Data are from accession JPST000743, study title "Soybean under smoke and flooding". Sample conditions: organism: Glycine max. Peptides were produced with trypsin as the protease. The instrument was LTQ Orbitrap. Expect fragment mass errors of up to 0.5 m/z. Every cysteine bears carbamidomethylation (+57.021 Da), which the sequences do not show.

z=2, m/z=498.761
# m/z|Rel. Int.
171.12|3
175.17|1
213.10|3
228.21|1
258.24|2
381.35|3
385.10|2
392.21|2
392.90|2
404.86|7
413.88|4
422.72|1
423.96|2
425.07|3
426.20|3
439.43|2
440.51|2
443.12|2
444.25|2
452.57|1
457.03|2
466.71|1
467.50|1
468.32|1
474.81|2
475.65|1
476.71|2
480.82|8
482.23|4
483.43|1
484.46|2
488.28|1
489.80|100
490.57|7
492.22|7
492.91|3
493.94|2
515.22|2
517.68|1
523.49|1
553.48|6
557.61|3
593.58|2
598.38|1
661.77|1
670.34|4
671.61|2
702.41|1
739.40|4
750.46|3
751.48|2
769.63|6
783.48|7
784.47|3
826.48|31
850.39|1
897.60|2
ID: VASWATSFK (99%)
Chemical formula: C47H69N11O13; Calculated mass: 995.5076 Da; Matched intensity: 59%; Cleavages seen: 6 of 8; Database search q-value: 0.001; Precursor neutral mass: 995.507 Da; Residues whose order the peaks leave open: S7-K9
Peak identities:
171.12	b2
381.35	y3
413.88	y7^2+
426.20	b4-H2O
482.23	y4
489.80	precursor-H2O^2+
515.22	b5
553.48	y5
739.40	y6
826.48	y7
897.60	y8